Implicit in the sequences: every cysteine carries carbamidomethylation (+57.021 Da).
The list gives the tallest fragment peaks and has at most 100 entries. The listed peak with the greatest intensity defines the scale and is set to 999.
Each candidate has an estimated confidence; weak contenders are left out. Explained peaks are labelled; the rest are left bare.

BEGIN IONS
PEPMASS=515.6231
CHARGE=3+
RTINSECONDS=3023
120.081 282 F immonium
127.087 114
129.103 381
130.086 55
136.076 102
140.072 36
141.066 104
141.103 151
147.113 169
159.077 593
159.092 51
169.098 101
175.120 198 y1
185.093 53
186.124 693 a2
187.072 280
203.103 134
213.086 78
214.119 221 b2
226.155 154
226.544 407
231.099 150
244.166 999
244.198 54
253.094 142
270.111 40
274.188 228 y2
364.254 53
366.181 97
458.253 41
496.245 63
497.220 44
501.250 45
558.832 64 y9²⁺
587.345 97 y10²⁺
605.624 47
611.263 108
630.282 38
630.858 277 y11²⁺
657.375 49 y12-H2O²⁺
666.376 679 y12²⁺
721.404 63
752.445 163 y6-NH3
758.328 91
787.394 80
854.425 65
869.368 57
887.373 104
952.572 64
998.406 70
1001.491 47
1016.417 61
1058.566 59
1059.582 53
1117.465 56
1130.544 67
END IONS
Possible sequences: {"NVASGFTVPIREVR": 0.90}
Formula: C68H113N21O20
Precursor mass error: +0.3 ppm
Share of listed intensity explained: 34%
Backbone bonds with an ion: 6 of 13
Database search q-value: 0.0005
Measured neutral mass: 1543.847 Da
Residues the ladder does not order: N1-V2, F6-E12

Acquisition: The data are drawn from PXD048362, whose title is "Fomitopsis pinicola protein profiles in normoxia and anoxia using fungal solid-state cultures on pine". Source organism: Fomitopsis pinicola. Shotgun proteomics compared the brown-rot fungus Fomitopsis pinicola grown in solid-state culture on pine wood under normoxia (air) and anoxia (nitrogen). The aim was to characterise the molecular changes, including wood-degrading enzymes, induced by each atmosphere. Proteolysis: trypsin. What were the spectra measured on? Orbitrap Exploris 480.